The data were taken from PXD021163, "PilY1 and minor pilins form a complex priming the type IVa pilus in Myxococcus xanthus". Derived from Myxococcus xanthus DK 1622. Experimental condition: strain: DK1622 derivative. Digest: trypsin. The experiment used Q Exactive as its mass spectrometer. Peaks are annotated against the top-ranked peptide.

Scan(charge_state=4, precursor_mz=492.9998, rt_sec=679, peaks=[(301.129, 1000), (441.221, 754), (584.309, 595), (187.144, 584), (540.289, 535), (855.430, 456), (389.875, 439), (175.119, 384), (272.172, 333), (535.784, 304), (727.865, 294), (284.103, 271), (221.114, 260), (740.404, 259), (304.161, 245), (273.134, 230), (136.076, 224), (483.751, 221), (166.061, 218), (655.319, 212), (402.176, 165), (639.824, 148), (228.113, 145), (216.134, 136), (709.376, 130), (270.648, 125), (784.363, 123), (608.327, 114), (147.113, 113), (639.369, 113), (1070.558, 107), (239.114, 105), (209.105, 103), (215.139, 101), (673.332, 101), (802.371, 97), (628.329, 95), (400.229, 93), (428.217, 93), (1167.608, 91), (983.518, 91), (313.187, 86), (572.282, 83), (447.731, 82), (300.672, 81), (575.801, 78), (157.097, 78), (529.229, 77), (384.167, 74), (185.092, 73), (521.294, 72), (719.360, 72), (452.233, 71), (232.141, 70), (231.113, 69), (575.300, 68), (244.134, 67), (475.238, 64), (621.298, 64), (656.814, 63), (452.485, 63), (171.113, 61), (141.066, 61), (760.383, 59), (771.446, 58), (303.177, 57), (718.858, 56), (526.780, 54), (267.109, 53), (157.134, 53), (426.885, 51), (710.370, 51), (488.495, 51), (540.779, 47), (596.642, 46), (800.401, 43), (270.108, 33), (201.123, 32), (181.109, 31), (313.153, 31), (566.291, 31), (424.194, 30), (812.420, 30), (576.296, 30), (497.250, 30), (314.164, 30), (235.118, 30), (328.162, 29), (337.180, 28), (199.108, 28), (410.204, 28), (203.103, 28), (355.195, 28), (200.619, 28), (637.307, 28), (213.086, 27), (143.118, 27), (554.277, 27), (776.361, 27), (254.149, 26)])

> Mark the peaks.
y1 +R (175.119), y2 +E (304.161), y3 +H (441.221), y3^2 (221.114), y4 +V (540.289), y4^2 (270.648), y6 +TV (740.404), y7 +D (855.430), y7^2 (428.217), y8 +K (983.518), y9 +S (1070.558), y9^2 (535.784), y10 +P (1167.608), y10^2 (584.309), y10^3 (389.875), y13^2 +GTE (727.865), y16^4 +HTL (452.233), b2 +YH (301.129), b3 +T (402.176), b5 +LG (572.282), b6 +T (673.332), b7 +E (802.371), y3-NH3 (424.194), y8-NH3^2 (483.751), y9-H2O^2 (526.780), y10-H2O^2 (575.300), y10-NH3^2 (575.801), y11-H2O^2 (639.824), y13-H2O^2 (718.858), b3-H2O (384.167), b4-H2O (497.250), b5-H2O (554.277), b6-H2O (655.319), b6-H2O^2 (328.162), b7-H2O (784.363), b12-H2O^2 (656.814), a2 (273.134), prec-H2O^4 (488.495), internal LG-CO (143.118), internal PS-CO (157.097), internal LG (171.113), internal PS (185.092), internal TL-CO (187.144), internal TV (201.123), internal TL (215.139), internal SK (216.134), internal HT (239.114), internal HE (267.109), internal PSK (313.187), internal PSKDTV (628.329), immonium Y (136.076), y16^4 13C (452.485), y13-H2O^2 13C (719.360)

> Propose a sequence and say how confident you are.
YHTLGTEPSKDTVVHER
Confidence in the match: 0.99